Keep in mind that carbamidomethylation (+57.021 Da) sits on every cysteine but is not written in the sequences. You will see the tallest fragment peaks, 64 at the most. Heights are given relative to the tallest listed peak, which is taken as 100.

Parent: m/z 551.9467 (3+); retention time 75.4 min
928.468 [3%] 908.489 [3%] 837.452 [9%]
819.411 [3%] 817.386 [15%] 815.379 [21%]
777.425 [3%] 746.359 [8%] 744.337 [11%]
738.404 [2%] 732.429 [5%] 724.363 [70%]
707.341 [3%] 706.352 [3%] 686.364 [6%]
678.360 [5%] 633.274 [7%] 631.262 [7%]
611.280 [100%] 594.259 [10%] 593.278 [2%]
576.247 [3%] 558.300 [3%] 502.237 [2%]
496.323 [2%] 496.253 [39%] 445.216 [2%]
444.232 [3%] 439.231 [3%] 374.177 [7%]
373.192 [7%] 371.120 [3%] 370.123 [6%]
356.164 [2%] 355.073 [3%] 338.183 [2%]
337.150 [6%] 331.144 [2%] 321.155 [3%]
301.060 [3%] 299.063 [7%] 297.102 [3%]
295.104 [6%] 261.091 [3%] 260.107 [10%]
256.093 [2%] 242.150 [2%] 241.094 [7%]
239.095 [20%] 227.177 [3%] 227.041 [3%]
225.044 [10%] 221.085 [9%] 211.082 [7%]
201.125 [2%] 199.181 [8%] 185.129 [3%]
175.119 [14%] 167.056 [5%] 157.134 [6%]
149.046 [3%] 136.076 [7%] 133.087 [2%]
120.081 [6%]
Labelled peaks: {"y1": 175.12, "y2": 338.18, "y3": 439.23, "y4": 496.25, "y5": 611.28, "y6": 724.36, "y7": 837.45, "y8": 908.49, "b2": 260.11, "b3": 373.19, "b5": 633.27, "b6": 746.36, "y2-NH3": 321.16, "y6-H2O": 706.35, "y6-NH3": 707.34, "b3-NH3": 356.16, "internal-LA-CO": 157.13, "internal-LA": 185.13, "internal-IL-CO": 199.18, "internal-IL": 227.18, "internal-QL": 242.15, "internal-ME": 261.09, "internal-LME": 374.18, "internal-MELA": 445.22, "internal-QLME": 502.24, "imm(Y)": 136.08}
Peptide candidates:
  MQLMELAILN[+0.9840]GTYR, confident
PTMs: deamidation on N10
Monoisotopic mass: 1652.8266 Da
Precursor mass error: -5.0 ppm
Intensity explained: 60%
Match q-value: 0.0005
Measured neutral mass: 1652.818 Da
Residues the ladder does not order: M1-Q2, M4-E5

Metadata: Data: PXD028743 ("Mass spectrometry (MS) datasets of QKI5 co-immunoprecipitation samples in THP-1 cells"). This one is from Homo sapiens. The protease here was trypsin. Fragmentation by HCD; spectra measured on Q Exactive.